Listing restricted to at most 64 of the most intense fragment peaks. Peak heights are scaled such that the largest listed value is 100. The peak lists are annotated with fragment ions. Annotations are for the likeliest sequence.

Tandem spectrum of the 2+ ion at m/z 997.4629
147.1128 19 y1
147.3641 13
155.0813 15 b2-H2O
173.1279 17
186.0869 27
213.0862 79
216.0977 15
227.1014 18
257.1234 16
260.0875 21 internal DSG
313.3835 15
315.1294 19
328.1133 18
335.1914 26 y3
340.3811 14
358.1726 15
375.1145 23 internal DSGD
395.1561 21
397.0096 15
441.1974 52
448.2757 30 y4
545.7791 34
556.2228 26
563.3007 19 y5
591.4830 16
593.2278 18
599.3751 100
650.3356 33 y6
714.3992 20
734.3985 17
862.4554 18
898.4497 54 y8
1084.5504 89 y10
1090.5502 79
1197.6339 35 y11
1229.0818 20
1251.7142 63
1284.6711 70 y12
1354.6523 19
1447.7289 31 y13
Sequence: ATDSGDYSISVTFSDLSTK
Estimated confidence: 0.99
Calculated monoisotopic mass: 1992.9164 Da | Intensity explained: 37% | Backbone bonds with an ion: 10 of 18 | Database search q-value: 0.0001 | Observed mass: 1992.911 Da | Order not fixed by the main ion series: A1-D6, S10-V11, T12-F13, S17-T18

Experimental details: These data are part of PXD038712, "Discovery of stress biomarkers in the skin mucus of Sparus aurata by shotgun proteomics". Sample from Sparus aurata. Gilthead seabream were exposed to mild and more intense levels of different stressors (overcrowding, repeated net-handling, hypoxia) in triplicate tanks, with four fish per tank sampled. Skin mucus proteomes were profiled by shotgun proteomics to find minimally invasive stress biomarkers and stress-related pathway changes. Sample details: material: skin mucus; treatment: hypoxia. The sample was digested using trypsin. Which instrument? Q Exactive.